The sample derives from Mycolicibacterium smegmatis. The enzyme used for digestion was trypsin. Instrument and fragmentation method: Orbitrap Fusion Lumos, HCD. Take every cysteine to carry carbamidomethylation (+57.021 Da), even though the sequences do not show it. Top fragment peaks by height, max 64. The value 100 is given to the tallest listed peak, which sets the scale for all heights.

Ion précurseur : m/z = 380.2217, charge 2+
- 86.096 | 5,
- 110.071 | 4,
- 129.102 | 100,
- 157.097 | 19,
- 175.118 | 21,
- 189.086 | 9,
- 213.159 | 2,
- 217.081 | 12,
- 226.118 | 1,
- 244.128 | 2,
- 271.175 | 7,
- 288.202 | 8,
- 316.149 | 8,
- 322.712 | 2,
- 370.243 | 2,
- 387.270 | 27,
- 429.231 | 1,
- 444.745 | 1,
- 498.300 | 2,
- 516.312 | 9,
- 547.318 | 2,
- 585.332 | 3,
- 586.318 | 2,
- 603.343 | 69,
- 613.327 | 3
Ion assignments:
m/z 175.118: y1
m/z 288.202: y2
m/z 387.270: y3
m/z 516.312: y4
m/z 603.343: y5
m/z 157.097: b2
m/z 244.128: b3
m/z 271.175: y2-NH3
m/z 370.243: y3-NH3
m/z 498.300: y4-H2O
m/z 586.318: y5-NH3
m/z 226.118: b3-H2O
m/z 129.102: a2
m/z 189.086: int(SE-CO)
m/z 213.159: int(VL)
m/z 217.081: int(SE)
m/z 316.149: int(VSE)
m/z 429.231: int(SEVL)
m/z 86.096: imm. L/I
Peptide: GVSEVLR
Match probability: 0.99
Chemical formula: C32H58N10O11
Theoretical neutral mass: 758.4287 Da
Share of listed intensity explained: 95%
Cleavages seen: 5 of 6
From protein: Short chain dehydrogenase (MSMEG_1011, A0QR74)
Precursor neutral mass: 758.429 Da
Order taken from the database: G1-V2